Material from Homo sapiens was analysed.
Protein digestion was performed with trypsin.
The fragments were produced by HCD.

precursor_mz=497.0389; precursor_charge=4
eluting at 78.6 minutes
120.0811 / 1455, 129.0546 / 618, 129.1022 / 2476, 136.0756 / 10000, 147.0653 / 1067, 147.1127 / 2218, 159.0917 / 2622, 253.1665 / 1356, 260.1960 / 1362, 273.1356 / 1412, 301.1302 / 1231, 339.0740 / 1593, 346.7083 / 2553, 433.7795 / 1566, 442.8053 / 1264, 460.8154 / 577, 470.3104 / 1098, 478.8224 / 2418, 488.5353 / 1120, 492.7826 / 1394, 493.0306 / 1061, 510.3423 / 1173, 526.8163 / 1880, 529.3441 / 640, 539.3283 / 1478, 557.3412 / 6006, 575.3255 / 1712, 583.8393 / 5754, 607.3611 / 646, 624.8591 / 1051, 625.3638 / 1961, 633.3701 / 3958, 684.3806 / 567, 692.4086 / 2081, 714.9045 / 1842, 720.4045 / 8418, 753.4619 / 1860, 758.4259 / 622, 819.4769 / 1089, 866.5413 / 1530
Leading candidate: LRISSYVNWIKDHLIK, almost certain, 99%
Modifications: none
Calculated monoisotopic mass: 1984.1258 Da
Error: +0.3 ppm
Matched intensity: 84%
Organism: Homo sapiens
Neutral mass: 1984.126 Da
Residues whose order the peaks leave open: L1-S4, H13-L14
Peak labels:
129.10: y1-H2O
136.08: immonium Y
147.11: y1
159.09: immonium W
253.17: b2-NH3
260.20: y2
273.14: int NW-CO
301.13: int NW
433.78: y7(2+)
470.31: b4
492.78: parent-NH3(4+)
493.03: parent-NH3(4+) iso1
510.34: y4
526.82: y8(2+)
529.34: a5
539.33: b5-H2O
557.34: b5
575.33: y9-NH3(2+)
583.84: y9(2+)
607.36: y5-H2O
624.86: y10-NH3(2+)
625.36: y5
633.37: y10(2+)
692.41: a6
714.90: y11(2+)
720.40: b6
753.46: y6
758.43: y12(2+)
819.48: b7
866.54: y7